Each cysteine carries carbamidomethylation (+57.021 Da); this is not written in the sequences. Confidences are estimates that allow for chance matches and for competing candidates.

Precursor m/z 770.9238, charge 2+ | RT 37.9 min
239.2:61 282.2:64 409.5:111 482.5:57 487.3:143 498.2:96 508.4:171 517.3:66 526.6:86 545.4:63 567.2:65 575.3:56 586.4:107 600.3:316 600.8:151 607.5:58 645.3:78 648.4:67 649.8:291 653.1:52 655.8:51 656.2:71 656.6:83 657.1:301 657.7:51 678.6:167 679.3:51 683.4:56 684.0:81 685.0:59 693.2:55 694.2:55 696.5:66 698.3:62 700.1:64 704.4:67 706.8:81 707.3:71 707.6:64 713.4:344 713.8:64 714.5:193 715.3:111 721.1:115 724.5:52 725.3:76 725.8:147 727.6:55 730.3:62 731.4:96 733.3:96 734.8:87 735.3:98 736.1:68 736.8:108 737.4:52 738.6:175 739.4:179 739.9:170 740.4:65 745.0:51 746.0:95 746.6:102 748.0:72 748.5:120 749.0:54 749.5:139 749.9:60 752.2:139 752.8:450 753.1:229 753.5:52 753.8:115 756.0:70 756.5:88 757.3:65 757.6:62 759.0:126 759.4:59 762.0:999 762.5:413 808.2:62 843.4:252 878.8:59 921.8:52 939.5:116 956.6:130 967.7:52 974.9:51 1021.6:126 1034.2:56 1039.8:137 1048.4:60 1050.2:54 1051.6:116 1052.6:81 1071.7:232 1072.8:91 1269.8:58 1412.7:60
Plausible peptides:
#1 ELVKDLQEVNTPR [99%]
Molecular formula: C66H113N19O23
Monoisotopic mass: 1539.8257 Da
Precursor mass error: +4.8 ppm
Intensity explained: 22%
Precursor neutral mass: 1539.833 Da
Assigned peaks: [(487.3, "y4"), (586.4, "y5"), (600.3, "y10(2+)"), (684.0, "b12(2+)"), (706.8, "y12(2+)"), (762.0, "parent-H2O(2+)"), (843.4, "y7"), (956.6, "y8"), (1071.7, "y9"), (1072.8, "y9+i"), (1269.8, "b11")]

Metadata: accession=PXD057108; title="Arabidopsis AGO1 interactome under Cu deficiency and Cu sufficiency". The origin of the sample is Arabidopsis thaliana. Conditions of this sample: strain: Col-0; material: seedlings; time: 12 days growth; extract: Strep-Tactin affinity purification of TST-AGO1 complexes. The protein sample was treated with trypsin for digestion. Recorded with CID fragmentation (instrument: Orbitrap Fusion). MS2 resolution: low (0.5 m/z tolerance).